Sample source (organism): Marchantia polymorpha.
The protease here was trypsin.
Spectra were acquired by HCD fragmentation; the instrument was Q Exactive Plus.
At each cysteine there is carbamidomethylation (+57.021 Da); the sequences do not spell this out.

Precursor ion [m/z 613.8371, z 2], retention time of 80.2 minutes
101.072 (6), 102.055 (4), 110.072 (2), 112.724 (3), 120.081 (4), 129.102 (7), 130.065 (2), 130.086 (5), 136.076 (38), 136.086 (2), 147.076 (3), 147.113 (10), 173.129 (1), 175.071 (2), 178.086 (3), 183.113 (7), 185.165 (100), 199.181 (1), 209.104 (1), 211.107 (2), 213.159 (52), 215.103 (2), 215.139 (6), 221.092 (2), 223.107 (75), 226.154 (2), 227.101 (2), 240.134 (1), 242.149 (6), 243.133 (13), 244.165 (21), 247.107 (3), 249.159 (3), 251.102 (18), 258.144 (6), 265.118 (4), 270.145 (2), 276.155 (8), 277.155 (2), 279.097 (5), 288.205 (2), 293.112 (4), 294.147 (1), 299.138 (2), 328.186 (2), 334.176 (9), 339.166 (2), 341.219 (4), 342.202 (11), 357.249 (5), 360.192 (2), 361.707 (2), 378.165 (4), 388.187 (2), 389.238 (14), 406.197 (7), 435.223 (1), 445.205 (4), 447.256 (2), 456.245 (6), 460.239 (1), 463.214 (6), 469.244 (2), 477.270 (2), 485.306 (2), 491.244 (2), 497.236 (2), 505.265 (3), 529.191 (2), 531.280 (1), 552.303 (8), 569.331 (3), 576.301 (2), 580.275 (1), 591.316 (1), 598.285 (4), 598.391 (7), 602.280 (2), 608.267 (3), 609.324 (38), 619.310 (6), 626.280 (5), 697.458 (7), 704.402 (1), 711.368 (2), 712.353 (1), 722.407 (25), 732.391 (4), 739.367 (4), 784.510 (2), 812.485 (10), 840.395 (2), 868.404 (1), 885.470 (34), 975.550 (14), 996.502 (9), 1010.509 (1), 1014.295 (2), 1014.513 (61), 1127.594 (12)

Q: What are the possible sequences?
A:
  VLEYIGYLEK (99%)

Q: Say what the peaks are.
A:
m/z 102.055: imm E
m/z 129.102: y1-H2O
m/z 130.086: y1-NH3
m/z 136.076: imm Y
m/z 147.113: y1
m/z 185.165: a2
m/z 213.159: b2
m/z 215.139: int LE-CO
m/z 221.092: int GY
m/z 243.133: int LE
m/z 249.159: int YI-CO
m/z 258.144: y2-H2O
m/z 265.118: int EY-CO
m/z 276.155: y2
m/z 277.155: int YI
m/z 293.112: int EY
m/z 334.176: int YIG
m/z 342.202: b3
m/z 361.707: y6²⁺
m/z 388.187: int LEY-H2O
m/z 389.238: y3
m/z 406.197: int LEY
m/z 447.256: int IGYL
m/z 463.214: int EYIG
m/z 477.270: a4
m/z 497.236: int YIGY
m/z 505.265: b4
m/z 552.303: y4
m/z 591.316: y5-H2O
m/z 609.324: y5
m/z 704.402: y6-H2O
m/z 722.407: y6
m/z 885.470: y7
m/z 996.502: y8-H2O
m/z 1014.513: y8
m/z 1127.594: y9

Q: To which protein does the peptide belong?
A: Uncharacterized protein (AXG93_399s1250, A0A176WL04), residues 570 to 579.